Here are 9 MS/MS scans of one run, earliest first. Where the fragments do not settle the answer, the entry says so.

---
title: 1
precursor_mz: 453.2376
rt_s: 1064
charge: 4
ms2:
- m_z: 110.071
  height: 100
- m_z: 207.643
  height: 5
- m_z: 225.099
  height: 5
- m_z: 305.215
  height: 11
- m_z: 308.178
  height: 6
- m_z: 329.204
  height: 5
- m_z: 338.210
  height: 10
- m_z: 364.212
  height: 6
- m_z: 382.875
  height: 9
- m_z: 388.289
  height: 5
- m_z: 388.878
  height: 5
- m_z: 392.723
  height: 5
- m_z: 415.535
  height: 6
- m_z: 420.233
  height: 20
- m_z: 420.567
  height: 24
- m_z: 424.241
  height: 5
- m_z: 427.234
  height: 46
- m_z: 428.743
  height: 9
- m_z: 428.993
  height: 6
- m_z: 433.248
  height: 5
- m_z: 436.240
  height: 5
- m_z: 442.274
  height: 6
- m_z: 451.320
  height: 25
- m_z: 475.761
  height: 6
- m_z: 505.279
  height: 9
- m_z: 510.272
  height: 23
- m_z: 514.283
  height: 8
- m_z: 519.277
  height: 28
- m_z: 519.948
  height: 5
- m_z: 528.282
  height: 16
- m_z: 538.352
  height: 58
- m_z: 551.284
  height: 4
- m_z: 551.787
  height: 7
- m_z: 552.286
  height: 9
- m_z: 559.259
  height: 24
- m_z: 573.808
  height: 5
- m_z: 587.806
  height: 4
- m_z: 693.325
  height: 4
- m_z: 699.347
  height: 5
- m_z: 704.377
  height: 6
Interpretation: (tmtpro)-HERGS(ph)PSHSK(tmtpro)
How sure: 0.95
PTMs: a TMTpro tag on the N-terminus, phosphorylation on S5 and a TMTpro tag on K10 | Chemical formula: C61[13C]14H123N20[15N]4O25P | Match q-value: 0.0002 | Protein's organism: Homo sapiens
Assigned peaks: [(110.071, "H immonium"), (225.099, "SH internal"), (305.215, "cleaved tag"), (329.204, "y3-H2O++"), (338.210, "y3++"), (364.212, "b3++"), (392.723, "b4++"), (427.234, "b5-H3PO4++"), (428.743, "precursor-H3PO4++++"), (428.993, "precursor-H3PO4++++ isotope"), (442.274, "b1"), (451.320, "y1"), (475.761, "b6-H3PO4++"), (519.277, "b7-H3PO4++"), (538.352, "y2"), (559.259, "b7-H2O++"), (587.806, "b8-H3PO4++")]

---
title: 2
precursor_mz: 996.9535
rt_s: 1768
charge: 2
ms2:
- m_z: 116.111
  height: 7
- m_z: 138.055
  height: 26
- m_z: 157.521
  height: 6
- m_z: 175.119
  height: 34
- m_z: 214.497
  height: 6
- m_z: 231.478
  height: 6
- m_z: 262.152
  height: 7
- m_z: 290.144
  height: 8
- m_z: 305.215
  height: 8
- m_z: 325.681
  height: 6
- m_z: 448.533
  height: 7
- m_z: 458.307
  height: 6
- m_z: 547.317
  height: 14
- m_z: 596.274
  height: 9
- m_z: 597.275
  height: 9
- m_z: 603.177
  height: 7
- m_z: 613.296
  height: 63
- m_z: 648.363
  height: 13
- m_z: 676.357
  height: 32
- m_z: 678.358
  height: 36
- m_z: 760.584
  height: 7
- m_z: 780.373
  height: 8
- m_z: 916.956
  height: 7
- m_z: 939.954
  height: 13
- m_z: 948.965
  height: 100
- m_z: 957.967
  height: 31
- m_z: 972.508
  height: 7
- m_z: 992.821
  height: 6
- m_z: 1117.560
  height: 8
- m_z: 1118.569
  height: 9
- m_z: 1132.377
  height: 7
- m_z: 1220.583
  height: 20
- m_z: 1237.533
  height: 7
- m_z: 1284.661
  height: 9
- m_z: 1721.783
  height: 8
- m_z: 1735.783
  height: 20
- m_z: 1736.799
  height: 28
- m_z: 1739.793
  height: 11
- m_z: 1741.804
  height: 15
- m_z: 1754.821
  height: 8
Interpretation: (tmtpro)-GGQEPAGAGSPS(ph)PPEDR
How sure: 0.60
Runners-up: (tmtpro)-GGQEPAGAGS(ph)PSPPEDR (0.30)
Same sequence; the site is what is uncertain.
Protein's organism: Homo sapiens
Assigned peaks under the best match: [(175.119, "y1"), (290.144, "y2"), (305.215, "cleaved tag"), (547.317, "b3"), (596.274, "y5-NH3"), (613.296, "y5"), (648.363, "a4"), (676.357, "b4"), (972.508, "b8")]

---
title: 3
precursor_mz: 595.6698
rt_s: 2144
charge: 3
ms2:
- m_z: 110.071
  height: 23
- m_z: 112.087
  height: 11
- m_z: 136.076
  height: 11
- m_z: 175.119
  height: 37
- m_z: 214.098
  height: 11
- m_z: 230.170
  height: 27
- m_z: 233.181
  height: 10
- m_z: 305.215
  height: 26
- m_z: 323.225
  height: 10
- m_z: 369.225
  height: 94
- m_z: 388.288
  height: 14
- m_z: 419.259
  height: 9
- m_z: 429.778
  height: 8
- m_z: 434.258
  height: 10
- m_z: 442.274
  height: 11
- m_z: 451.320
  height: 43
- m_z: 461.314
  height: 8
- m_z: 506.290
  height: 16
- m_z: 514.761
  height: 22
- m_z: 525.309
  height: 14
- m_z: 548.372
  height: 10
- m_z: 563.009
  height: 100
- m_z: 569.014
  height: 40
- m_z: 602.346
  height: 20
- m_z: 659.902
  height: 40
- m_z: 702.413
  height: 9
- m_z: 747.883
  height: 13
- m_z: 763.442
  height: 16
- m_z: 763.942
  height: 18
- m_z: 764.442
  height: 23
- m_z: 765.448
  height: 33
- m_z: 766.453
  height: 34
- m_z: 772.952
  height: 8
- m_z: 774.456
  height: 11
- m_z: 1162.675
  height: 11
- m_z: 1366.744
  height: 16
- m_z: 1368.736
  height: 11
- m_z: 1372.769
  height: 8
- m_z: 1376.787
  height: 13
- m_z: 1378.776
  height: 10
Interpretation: (tmtpro)-NSPVTK(tmtpro)T(ph)PPR
How sure: 0.90
PTMs: a TMTpro tag on the N-terminus, a TMTpro tag on K6 and phosphorylation on T7 | Chemical formula: C63[13C]14H132N17[15N]4O24P | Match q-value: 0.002 | Protein's organism: Homo sapiens
Assigned peaks: [(112.087, "R-NH3 immonium"), (175.119, "y1"), (305.215, "cleaved tag"), (369.225, "y3"), (419.259, "b1"), (506.290, "b2"), (563.009, "precursor-H3PO4+++"), (659.902, "b7-H3PO4++"), (702.413, "b4"), (1366.744, "y9")]

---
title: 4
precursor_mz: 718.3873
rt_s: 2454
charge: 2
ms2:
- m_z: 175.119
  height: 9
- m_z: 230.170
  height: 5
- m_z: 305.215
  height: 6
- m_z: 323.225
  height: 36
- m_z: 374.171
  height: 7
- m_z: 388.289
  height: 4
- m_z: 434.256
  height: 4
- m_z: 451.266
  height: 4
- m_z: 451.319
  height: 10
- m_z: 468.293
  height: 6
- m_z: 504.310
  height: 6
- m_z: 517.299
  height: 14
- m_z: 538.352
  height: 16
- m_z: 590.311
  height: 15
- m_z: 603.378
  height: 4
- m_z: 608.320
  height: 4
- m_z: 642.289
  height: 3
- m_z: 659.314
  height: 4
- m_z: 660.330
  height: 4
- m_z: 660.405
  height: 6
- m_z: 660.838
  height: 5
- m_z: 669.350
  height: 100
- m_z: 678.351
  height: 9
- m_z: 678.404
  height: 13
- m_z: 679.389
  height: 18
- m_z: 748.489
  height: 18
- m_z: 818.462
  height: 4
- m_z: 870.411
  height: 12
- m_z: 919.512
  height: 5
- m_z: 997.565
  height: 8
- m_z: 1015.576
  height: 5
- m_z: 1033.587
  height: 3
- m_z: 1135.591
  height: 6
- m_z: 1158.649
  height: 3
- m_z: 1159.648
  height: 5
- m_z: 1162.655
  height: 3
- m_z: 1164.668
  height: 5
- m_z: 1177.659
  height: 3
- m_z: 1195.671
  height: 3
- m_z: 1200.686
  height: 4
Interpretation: (tmtpro)-ESS(ph)LPSK(tmtpro)
How sure: 0.50
Runners-up: (tmtpro)-ES(ph)SLPSK(tmtpro) (0.45)
Same sequence; the site is what is uncertain.
Protein's organism: Homo sapiens
Assigned peaks under the best match: [(305.215, "cleaved tag"), (434.256, "b1"), (451.319, "y1"), (538.352, "y2"), (590.311, "b3-H3PO4"), (748.489, "y4")]

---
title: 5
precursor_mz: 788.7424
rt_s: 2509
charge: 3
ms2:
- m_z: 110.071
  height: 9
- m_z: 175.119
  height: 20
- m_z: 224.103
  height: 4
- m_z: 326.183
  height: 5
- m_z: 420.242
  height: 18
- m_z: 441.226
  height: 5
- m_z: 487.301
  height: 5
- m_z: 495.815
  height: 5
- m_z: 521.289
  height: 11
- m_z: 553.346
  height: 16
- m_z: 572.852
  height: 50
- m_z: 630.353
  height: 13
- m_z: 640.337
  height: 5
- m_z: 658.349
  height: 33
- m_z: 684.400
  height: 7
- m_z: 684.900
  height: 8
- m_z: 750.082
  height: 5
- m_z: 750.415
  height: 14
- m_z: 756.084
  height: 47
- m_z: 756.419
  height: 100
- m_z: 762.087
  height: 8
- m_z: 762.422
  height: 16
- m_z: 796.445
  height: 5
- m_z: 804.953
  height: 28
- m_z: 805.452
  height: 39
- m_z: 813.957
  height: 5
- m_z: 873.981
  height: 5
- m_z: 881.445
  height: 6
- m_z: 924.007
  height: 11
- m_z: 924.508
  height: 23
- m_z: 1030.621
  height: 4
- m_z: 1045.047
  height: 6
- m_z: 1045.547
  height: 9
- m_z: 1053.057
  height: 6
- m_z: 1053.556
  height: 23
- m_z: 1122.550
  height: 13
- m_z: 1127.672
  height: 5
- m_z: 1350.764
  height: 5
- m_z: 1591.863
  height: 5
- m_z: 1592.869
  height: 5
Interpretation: (tmtpro)-DTHPGSPGS(ph)PGPALRPLPAR
How sure: 0.70
Runners-up: (tmtpro)-DTHPGS(ph)PGSPGPALRPLPAR (0.20)
Same sequence; the site is what is uncertain.
Protein's organism: Homo sapiens
Assigned peaks under the best match: [(110.071, "H immonium"), (175.119, "y1"), (326.183, "y3-NH3"), (420.242, "b1"), (441.226, "b6-H2O++"), (487.301, "y9-NH3++"), (495.815, "y9++"), (521.289, "b2"), (553.346, "y5"), (572.852, "y11++"), (630.353, "a3"), (640.337, "b3-H2O"), (658.349, "b3"), (684.400, "y14-H3PO4++"), (684.900, "y14-H3PO4++ isotope"), (756.084, "precursor-H3PO4+++"), (756.419, "y16-H3PO4++"), (804.953, "y17-H3PO4++"), (805.452, "y17-H3PO4++ isotope"), (881.445, "b6-H2O"), (924.007, "y19-H3PO4++"), (924.508, "y19-H3PO4++ isotope"), (1030.621, "y10-NH3"), (1122.550, "b9-H3PO4"), (1127.672, "y11-NH3")]

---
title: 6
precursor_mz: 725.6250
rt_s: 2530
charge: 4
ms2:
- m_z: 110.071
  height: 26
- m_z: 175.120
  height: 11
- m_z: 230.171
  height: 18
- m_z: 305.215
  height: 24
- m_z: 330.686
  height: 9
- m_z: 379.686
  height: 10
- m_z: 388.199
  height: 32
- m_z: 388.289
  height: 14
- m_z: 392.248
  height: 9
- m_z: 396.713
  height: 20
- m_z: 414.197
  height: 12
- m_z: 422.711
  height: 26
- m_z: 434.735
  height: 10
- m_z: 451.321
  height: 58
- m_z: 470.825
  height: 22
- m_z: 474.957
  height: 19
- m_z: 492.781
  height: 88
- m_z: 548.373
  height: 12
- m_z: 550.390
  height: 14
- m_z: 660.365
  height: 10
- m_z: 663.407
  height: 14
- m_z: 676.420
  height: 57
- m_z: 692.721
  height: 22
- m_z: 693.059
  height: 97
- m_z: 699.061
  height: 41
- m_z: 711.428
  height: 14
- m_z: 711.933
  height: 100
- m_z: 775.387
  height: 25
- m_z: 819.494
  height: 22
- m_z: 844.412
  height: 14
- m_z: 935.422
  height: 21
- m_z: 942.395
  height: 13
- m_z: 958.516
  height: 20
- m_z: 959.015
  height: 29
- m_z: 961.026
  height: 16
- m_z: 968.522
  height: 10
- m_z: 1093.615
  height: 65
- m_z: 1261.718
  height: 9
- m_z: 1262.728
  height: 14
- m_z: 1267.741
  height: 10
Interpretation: (tmtpro)-SAS(ph)QDC(cam)IETTPGAQEGK(tmtpro)K(tmtpro)
How sure: 0.85
PTMs: a TMTpro tag on the N-terminus, phosphorylation on S3, carbamidomethylation on C6, a TMTpro tag on K17 and a TMTpro tag on K18 | Chemical formula: C100[13C]21H203N26[15N]6O44PS | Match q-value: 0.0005 | Protein's organism: Homo sapiens
Assigned peaks: [(305.215, "cleaved tag"), (392.248, "b1"), (451.321, "y1"), (470.825, "y3++"), (474.957, "y8+++"), (660.365, "b4-H3PO4"), (663.407, "y7++"), (711.933, "y8++"), (775.387, "b5-H3PO4"), (935.422, "b6-H3PO4")]

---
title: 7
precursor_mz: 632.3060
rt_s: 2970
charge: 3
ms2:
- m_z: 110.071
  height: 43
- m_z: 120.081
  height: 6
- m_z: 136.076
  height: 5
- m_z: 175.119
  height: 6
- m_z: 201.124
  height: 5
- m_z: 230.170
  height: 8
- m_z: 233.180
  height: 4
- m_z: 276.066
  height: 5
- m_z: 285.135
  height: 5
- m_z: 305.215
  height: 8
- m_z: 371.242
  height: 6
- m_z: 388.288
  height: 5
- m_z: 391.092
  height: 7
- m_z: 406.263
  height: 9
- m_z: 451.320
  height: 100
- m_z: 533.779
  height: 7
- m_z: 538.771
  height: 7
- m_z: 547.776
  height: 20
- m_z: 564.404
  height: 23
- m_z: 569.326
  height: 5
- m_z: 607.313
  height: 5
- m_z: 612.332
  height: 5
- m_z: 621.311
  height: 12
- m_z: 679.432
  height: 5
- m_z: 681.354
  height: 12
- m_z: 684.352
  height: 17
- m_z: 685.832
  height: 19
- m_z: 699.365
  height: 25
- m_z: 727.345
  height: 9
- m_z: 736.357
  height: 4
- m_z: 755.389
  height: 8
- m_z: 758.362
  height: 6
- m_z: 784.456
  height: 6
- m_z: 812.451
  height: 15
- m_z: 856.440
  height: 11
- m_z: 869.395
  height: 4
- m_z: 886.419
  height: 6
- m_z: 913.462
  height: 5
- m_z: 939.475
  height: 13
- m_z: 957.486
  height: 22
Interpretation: (tmtpro)-SYGSLVQSAC(cam)S(ph)PVR
How sure: 0.75
Runners-up: (tmtpro)-SYGSLVQS(ph)AC(cam)SPVR (0.25)
Same sequence; the site is what is uncertain.
Protein's organism: Homo sapiens
Assigned peaks under the best match: [(136.076, "Y immonium"), (175.119, "y1"), (305.215, "cleaved tag"), (371.242, "y3"), (612.332, "b3"), (681.354, "b4-H2O"), (699.365, "b4"), (758.362, "y7-H3PO4"), (784.456, "a5"), (812.451, "b5"), (886.419, "y8-H3PO4")]

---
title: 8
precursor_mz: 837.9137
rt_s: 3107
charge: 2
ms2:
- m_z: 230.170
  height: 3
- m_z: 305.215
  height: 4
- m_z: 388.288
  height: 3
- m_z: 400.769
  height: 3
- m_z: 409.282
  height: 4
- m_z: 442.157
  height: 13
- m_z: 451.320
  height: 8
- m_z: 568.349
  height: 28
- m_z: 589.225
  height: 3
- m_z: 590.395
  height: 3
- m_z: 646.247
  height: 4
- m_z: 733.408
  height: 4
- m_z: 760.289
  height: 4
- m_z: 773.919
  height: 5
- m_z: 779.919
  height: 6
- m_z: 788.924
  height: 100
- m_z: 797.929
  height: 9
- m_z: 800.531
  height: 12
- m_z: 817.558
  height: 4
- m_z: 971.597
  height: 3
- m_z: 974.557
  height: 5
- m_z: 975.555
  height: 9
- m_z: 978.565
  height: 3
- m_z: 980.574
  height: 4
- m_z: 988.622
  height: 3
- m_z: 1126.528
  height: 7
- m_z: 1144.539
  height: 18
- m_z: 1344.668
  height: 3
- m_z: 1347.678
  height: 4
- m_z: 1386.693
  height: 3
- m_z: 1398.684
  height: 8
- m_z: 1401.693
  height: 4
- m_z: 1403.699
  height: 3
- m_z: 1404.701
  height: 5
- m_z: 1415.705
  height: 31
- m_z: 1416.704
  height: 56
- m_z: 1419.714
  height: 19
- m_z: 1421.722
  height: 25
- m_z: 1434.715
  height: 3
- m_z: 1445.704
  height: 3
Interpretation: (ac)-S(ph)TGGDFGNPLRK(tmtpro)
How sure: 0.95
PTMs: acetylation on the N-terminus, phosphorylation on S1 and a TMTpro tag on K12 | Chemical formula: C63[13C]7H113N18[15N]2O25P | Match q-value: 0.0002 | Protein's organism: Homo sapiens
Assigned peaks: [(305.215, "cleaved tag"), (442.157, "b5-H3PO4"), (451.320, "y1"), (568.349, "y7++"), (589.225, "b6-H3PO4"), (590.395, "y2-NH3"), (646.247, "b7-H3PO4"), (733.408, "y11++"), (760.289, "b8-H3PO4"), (788.924, "precursor-H3PO4++"), (800.531, "y4-NH3"), (817.558, "y4"), (971.597, "y6-NH3"), (988.622, "y6"), (1126.528, "b11-H3PO4")]

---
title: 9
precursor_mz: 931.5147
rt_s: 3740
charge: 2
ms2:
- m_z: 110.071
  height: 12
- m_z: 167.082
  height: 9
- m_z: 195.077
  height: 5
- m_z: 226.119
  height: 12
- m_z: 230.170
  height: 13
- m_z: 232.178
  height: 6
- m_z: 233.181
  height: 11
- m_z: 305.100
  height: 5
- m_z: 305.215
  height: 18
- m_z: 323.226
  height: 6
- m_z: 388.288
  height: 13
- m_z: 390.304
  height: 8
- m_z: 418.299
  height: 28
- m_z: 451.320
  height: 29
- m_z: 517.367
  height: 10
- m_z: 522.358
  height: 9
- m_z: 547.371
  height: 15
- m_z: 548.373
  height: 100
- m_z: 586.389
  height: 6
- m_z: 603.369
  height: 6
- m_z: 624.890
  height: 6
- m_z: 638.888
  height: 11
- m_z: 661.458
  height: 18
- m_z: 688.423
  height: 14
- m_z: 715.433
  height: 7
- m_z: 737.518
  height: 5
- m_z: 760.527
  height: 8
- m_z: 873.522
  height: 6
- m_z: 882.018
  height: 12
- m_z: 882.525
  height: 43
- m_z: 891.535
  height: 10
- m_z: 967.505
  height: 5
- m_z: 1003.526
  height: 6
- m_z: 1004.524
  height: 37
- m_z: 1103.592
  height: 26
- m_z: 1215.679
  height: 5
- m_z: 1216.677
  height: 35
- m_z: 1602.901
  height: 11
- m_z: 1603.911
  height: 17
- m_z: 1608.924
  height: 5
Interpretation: (tmtpro)-LVS(ph)ESSDVLPK(tmtpro)
How sure: 0.85
Runners-up: (tmtpro)-LVSESS(ph)DVLPK(tmtpro) (0.05); (tmtpro)-LVSES(ph)SDVLPK(tmtpro) (0.05)
Same sequence; the site is what is uncertain.
PTMs: a TMTpro tag on the N-terminus, phosphorylation on S3 and a TMTpro tag on K11 | Chemical formula: C67[13C]14H139N14[15N]4O28P | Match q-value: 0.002 | Protein's organism: Homo sapiens
Assigned peaks under the best match: [(305.215, "cleaved tag"), (390.304, "a1"), (418.299, "b1"), (451.320, "y1"), (517.367, "b2"), (548.373, "y2"), (586.389, "b3-H3PO4"), (661.458, "y3"), (715.433, "b4-H3PO4"), (760.527, "y4"), (882.525, "precursor-H3PO4++"), (1004.524, "b7-H3PO4"), (1103.592, "b8-H3PO4"), (1216.677, "b9-H3PO4")]

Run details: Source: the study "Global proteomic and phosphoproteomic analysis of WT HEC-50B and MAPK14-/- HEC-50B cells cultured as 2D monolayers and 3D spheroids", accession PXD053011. The sample was prepared from Homo sapiens. The study asks how 3D spheroid culture, which mimics malignant peritoneal effusion, changes the proteome and phosphoproteome of high grade endometrial carcinoma cells, and whether the kinase MAPK14 (p38a) is needed for these changes. Wild type and MAPK14 knockout HEC-50B cells were grown as 2D monolayers or 3D spheroids for 12 days in biological triplicate, then TMTpro 16plex labelled and pooled. These runs are the phosphopeptide-enriched fractions of the pooled plex. Conditions of this sample: strain: HEC-50B; material: cells; time: 12 days culture; extract: phosphopeptides (Fe-NTA enrichment); mixed conditions: wild type and MAPK14 knockout, 2D monolayer and 3D spheroid; fraction: 3. Cleavage enzyme: trypsin. Fragmentation by HCD; spectra measured on Orbitrap Exploris 480.